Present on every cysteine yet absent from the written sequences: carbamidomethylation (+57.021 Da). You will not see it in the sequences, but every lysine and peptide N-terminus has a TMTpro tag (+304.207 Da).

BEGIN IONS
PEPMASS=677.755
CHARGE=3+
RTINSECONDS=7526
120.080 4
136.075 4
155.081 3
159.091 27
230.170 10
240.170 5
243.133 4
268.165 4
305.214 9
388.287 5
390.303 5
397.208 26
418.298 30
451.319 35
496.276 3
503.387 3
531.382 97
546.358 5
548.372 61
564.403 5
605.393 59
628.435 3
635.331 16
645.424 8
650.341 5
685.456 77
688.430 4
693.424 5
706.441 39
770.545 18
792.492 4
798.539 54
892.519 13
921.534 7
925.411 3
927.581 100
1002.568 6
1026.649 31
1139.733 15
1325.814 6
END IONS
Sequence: LLPGIEVLWTGPK
Posterior probability: 99%
Mods: only the fixed ones
Elemental formula: C85[13C]14H161N17[15N]4O23
Theoretical neutral mass: 2030.2425 Da
Matched intensity: 89%
Cleavages seen: 12 of 12
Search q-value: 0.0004
Organism: Mus musculus
Precursor neutral mass: 2030.243 Da
Order taken from the database: none
Annotation:
| m/z | ion |
|---|---|
| 155.081 | internal PG |
| 159.091 | W immonium |
| 243.133 | internal IE |
| 268.165 | internal LPG |
| 305.214 | whole tag |
| 390.303 | a1 |
| 397.208 | internal PGIE |
| 418.298 | b1 |
| 451.319 | y1 |
| 496.276 | internal PGIEV |
| 503.387 | a2 |
| 531.382 | b2 |
| 548.372 | y2 |
| 605.393 | y3 |
| 628.435 | b3 |
| 685.456 | b4 |
| 688.430 | y4-H2O |
| 706.441 | y4 |
| 770.545 | a5 |
| 798.539 | b5 |
| 892.519 | y5 |
| 927.581 | b6 |
| 1026.649 | b7 |
| 1139.733 | b8 |
| 1325.814 | b9 |

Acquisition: Sample: Mus musculus. Conditions of this sample: material: chondrocytes; extract: total protein (unenriched); fraction: 03. The protease here was trypsin. Instrument = Orbitrap Fusion Lumos.